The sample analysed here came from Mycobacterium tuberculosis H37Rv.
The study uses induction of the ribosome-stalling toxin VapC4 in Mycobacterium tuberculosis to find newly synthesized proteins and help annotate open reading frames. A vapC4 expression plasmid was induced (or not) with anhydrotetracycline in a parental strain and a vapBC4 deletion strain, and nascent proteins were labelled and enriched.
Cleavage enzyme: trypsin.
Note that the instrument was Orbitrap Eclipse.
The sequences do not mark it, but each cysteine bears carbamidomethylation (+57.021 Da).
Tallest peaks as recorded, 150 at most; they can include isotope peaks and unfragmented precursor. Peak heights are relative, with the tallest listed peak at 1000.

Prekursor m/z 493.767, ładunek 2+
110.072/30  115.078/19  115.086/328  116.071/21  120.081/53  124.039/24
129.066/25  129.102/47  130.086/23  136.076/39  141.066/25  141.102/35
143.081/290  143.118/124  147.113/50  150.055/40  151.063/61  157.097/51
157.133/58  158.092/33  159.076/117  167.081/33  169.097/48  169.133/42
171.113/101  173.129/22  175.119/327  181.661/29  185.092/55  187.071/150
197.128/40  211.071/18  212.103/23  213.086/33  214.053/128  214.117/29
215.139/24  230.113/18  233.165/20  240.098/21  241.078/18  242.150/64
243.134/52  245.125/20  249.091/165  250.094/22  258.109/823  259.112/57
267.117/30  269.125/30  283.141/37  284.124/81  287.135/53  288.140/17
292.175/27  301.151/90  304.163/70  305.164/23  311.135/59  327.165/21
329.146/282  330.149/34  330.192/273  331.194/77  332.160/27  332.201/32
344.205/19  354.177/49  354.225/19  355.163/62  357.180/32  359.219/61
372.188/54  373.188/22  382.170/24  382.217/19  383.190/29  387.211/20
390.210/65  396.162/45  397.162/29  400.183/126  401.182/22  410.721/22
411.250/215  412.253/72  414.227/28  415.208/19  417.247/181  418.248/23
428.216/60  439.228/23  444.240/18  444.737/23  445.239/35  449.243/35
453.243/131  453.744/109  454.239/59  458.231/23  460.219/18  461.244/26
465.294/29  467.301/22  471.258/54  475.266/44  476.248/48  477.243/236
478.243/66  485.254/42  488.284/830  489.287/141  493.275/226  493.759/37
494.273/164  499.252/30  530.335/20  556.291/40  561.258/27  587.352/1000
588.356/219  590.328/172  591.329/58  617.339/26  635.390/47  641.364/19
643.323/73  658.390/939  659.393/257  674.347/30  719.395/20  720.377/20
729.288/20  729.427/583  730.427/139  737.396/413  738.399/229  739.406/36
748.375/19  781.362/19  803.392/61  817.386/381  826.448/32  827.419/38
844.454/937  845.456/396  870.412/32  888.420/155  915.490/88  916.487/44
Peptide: AADAAVALER 0.99
Molecular formula: C41H71N13O15; Theoretical neutral mass: 985.5193 Da; Bond coverage: 9 of 9; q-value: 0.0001; Taxon: Mycobacterium tuberculosis; Neutral mass: 985.519 Da
Fragment matches: 587.352 = y5, 658.390 = y6, 844.454 = y8, 488.284 = y4, 258.109 = b3, 729.427 = y7, 845.456 = y8 13C, 115.086 = a2, 175.119 = y1, 143.081 = b2, 329.146 = b4, 659.393 = y6 13C, 588.356 = y5 13C, 417.247 = y3, 187.071 = AD internal, 489.287 = y4 13C, 730.427 = y7 13C, 400.183 = b5, 143.118 = AV-CO internal, 159.076 = AD-CO internal, 171.113 = AV internal, 301.151 = a4, 915.490 = y9, 304.163 = y2, 242.150 = AAV internal, 311.135 = b4-H2O, 259.112 = b3 13C, 471.258 = y4-NH3, 372.188 = a5, 287.135 = y2-NH3, 243.134 = LE internal, 916.487 = y9 13C, 485.254 = precursor-NH3(2+), 449.243 = y9-H2O(2+), 330.149 = b4 13C, 158.092 = y1-NH3, 357.180 = DAAV internal, 826.448 = y8-H2O, 499.252 = b6, 382.170 = b5-H2O, 215.139 = LE-CO internal, 305.164 = y2 13C, 418.248 = y3 13C, 373.188 = a5 13C, 240.098 = b3-H2O, 641.364 = y6-NH3, 230.113 = a3, 288.140 = y2-NH3 13C
Probably mixed in: TM(+15.99)FISGASR (2+), giving 249.091 = b2, 390.210 = y4, 396.162 = b3, 477.243 = y5, 590.328 = y6, 737.396 = y7